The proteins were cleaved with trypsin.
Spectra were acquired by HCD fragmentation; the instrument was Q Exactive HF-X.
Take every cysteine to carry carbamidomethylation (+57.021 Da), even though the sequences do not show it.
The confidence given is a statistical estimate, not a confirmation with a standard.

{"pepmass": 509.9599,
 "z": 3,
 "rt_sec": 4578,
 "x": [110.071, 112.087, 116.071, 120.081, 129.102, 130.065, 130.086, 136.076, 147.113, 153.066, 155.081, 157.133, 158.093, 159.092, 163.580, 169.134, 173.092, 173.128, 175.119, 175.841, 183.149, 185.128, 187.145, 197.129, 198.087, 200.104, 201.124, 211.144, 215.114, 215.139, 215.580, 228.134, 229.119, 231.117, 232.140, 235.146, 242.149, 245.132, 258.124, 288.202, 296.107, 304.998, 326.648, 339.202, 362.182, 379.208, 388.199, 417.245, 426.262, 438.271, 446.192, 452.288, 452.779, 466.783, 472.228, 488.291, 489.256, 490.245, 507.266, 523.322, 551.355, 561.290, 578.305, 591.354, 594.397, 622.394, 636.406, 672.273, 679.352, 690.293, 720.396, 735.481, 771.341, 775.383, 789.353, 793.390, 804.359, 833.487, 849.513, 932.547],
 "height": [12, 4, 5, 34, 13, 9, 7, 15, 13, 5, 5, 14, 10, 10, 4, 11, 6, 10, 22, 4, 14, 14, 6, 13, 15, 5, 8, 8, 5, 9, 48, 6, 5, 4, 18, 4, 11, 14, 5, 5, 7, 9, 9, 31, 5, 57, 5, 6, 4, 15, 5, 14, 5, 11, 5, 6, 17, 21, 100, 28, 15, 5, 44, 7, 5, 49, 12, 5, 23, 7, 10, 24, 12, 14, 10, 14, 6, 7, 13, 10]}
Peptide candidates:
1. VPLQLAINTAQFGR [0.99]
Mods: none
Chemical formula: C69H114N20O19
Explained intensity: 66%
Cleavages seen: 11 of 13
Stretches of unproven order: V1-P2, L3-Q4
Ion assignments:
- 112.087: immonium R-NH3
- 120.081: immonium F
- 155.081: internal TA-H2O
- 157.133: internal LA-CO
- 158.093: y1-NH3
- 169.134: a2
- 173.092: internal TA
- 175.119: y1
- 183.149: internal PL-CO
- 185.128: internal LA
- 197.129: b2
- 200.104: internal AQ
- 211.144: internal PL
- 215.114: y2-NH3
- 228.134: internal IN
- 232.140: y2
- 242.149: internal LQ
- 339.202: internal PLQ
- 362.182: y3-NH3
- 379.208: y3
- 388.199: y7-H2O(2+)
- 438.271: b4
- 452.288: internal PLQL
- 489.256: y9(2+)
- 490.245: y4-NH3
- 507.266: y4
- 523.322: internal PLQLA
- 551.355: b5
- 578.305: y5
- 594.397: a6
- 622.394: b6
- 636.406: internal PLQLAI
- 679.352: y6
- 735.481: b7
- 775.383: y7-H2O
- 793.390: y7
- 849.513: b8
- 932.547: b9-H2O